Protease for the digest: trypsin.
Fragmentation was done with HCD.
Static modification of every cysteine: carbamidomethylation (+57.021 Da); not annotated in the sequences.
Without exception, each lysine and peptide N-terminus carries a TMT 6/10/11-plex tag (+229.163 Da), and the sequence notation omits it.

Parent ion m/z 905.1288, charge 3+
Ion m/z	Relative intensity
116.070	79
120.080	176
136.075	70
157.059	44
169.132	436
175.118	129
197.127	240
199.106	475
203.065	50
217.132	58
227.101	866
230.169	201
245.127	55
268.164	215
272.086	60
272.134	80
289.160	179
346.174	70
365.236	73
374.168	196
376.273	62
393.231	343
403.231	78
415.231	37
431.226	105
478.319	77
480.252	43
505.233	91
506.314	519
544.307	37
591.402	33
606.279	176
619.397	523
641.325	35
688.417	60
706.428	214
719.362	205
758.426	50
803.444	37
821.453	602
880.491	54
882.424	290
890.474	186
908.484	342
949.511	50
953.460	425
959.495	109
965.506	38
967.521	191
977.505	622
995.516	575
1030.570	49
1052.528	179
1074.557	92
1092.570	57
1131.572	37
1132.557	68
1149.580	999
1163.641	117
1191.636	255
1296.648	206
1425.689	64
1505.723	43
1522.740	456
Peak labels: 175.118 = y1, 289.160 = y2, 505.233 = y4, 606.279 = y5, 719.362 = y6, 882.424 = y7, 953.460 = y8, 1052.528 = y9, 1149.580 = y10, 1296.648 = y11, 1425.689 = y12, 1522.740 = y13, 393.231 = b1, 506.314 = b2, 619.397 = b3, 706.428 = b4, 821.453 = b5, 908.484 = b6, 995.516 = b7, 1092.570 = b8, 1191.636 = b9, 272.134 = y2-NH3, 1131.572 = y10-H2O, 1132.557 = y10-NH3, 1505.723 = y13-NH3, 688.417 = b4-H2O, 803.444 = b5-H2O, 890.474 = b6-H2O, 977.505 = b7-H2O, 1074.557 = b8-H2O, 365.236 = a1, 478.319 = a2, 591.402 = a3, 880.491 = a6, 967.521 = a7, 1163.641 = a9, 169.132 = internal-PV-CO, 197.127 = internal-PV, 199.106 = internal-PE-CO, 203.065 = internal-SD, 217.132 = internal-FP-CO, 227.101 = internal-PE, 245.127 = internal-FP, 268.164 = internal-PVA, 374.168 = internal-PEF, 415.231 = internal-FPVA, 431.226 = internal-PVAY, 544.307 = internal-PVAYL, 641.325 = internal-PEFPVA, 120.080 = imm(F), 136.075 = imm(Y), 230.169 = whole tag
Proposed sequence: YILSDSSPVPEFPVAYLTSENR
Confidence: 0.99
PTMs: only the fixed ones | Elemental formula: C121[13C]4H190N27[15N]O39 | Calculated mass: 2712.3850 Da | Mass error: -7.5 ppm | Explained intensity: 94%